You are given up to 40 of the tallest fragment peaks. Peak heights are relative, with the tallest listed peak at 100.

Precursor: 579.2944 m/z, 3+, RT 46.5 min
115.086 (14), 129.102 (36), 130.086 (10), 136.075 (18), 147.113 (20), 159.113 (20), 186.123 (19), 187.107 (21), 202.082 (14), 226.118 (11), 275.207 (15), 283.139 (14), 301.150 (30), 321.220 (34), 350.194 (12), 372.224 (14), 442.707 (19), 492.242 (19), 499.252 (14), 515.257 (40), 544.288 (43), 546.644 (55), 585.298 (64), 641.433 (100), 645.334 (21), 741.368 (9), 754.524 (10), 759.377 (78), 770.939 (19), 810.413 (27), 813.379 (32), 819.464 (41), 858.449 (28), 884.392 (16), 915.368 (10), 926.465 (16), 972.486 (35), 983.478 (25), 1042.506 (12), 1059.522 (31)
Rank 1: LREADPQLYEDMKK
Estimated confidence: 90%
Other candidates: none close
Modifications: none
Molecular formula: C75H122N20O25S
Calculated monoisotopic mass: 1734.8611 Da
Share of listed intensity explained: 22%
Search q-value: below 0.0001
Observed mass: 1734.861 Da
Fragment assignments: y1-H2O 129.102, y1-NH3 130.086, Y immonium 136.075, y1 147.113, y2 275.207, b5 585.298, b7 810.413, y6 813.379, y7 926.465
Probable co-eluting peptide: VSNVNTPNWK (2+), giving b2 187.107, b3 301.150, y4 544.288, y5 645.334, y6 759.377, y7 858.449, y8 972.486, y9 1059.522

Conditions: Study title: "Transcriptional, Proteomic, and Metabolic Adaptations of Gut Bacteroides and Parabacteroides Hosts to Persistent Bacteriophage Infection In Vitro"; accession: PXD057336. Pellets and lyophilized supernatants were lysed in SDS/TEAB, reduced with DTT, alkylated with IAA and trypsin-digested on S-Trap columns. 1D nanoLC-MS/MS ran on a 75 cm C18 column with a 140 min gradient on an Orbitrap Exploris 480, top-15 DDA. Cleavage enzyme: trypsin. The peptide ions were fragmented by HCD; the mass spectrometer was Orbitrap Exploris 480.